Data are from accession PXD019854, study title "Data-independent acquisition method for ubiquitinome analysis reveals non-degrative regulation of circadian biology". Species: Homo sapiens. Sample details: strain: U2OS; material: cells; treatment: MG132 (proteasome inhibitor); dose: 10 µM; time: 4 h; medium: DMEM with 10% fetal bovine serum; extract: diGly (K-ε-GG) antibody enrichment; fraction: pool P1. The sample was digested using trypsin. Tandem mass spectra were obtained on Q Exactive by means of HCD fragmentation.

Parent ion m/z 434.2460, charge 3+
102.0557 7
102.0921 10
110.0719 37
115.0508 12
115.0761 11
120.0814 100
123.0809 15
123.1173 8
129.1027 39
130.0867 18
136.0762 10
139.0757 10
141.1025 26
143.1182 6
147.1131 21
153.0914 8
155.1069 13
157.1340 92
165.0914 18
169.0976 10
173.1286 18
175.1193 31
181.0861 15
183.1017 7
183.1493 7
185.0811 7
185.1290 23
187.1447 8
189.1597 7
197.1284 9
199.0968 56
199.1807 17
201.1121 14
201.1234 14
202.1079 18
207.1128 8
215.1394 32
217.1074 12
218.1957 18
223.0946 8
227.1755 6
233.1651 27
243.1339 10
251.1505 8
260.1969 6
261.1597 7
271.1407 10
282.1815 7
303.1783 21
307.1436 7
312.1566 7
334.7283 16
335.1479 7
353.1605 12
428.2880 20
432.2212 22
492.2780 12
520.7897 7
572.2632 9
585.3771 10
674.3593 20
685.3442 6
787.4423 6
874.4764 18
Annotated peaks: y1 at 175.1193, y2 at 303.1783, y3 at 432.2212, y4 at 674.3593, y5 at 787.4423, y6 at 874.4764, b2 at 185.1290, a2 at 157.1340, immonium E at 102.0557
Call: AIELSLK[GG]EQR
Probability: 99%
Formula: C55H97N17O19
Cleavages seen: 7 of 9
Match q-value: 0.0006
Observed mass: 1299.716 Da
Order not fixed by the main ion series: A1-I2, E3-L4